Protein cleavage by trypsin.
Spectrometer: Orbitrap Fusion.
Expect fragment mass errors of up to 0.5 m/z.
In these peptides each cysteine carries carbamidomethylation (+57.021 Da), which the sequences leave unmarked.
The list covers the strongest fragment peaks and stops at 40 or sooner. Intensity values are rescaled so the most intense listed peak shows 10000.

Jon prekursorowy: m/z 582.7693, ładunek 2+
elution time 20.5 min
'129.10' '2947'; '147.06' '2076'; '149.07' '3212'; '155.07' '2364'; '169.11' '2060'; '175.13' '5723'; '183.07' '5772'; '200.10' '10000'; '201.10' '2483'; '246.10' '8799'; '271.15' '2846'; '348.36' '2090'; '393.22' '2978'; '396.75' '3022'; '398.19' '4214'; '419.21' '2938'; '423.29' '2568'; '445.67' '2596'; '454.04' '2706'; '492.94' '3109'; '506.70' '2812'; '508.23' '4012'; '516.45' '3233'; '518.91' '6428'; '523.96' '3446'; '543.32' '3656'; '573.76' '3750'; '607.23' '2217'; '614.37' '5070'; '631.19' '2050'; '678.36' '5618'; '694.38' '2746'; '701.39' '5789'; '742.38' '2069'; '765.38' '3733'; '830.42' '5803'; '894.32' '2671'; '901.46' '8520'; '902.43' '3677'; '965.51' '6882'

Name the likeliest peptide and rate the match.
1. AQAEAM[+15.9949]VSDAR: almost certain

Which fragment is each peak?
175.13 -> y1+, 183.07 -> b2-NH3+, 200.10 -> b2+, 246.10 -> y2+, 271.15 -> b3+, 573.76 -> p-H2O++, 694.38 -> y6+, 765.38 -> y7+, 894.32 -> y8+, 965.51 -> y9+

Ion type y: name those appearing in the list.
y1, y2, y6, y7, y8 and y9.